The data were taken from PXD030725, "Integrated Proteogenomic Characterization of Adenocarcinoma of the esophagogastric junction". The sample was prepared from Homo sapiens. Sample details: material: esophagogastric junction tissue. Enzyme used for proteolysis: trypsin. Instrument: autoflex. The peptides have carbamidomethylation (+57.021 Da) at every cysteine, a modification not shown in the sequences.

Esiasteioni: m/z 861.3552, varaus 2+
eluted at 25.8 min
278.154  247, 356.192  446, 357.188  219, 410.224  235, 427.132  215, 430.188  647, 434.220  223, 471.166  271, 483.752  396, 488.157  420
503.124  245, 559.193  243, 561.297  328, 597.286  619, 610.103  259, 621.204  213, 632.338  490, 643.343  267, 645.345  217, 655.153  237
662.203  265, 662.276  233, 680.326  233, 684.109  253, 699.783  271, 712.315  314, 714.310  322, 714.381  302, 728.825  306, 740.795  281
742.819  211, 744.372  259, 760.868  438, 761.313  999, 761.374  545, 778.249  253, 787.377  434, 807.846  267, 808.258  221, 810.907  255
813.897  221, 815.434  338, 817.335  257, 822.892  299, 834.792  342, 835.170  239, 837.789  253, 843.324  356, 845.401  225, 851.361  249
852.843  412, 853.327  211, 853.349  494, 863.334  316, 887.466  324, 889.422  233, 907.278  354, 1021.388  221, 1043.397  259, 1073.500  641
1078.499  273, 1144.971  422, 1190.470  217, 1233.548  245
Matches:
1. AEQCCEETASSISLH | confident, 99%
Modified residues: only the fixed ones | Monoisotopic mass: 1720.7033 Da | Bonds covered: 8 of 14 | Protein match: Complement component C9 (C9, P02748) | Residues: 251-265 | Taxon: Homo sapiens | Precursor neutral mass: 1720.696 Da
Fragment annotation: y3 at 356.192 | b4-H2O at 471.166 | y6 at 643.343 | y7 at 714.381 | y13++ at 761.313 | b6 at 778.249 | y8 at 815.434 | y14-NH3++ at 817.335 | precursor-NH3++ at 852.843 | precursor-NH3++ isotope at 853.349 | b7 at 907.278 | y10 at 1073.500 | y11 at 1233.548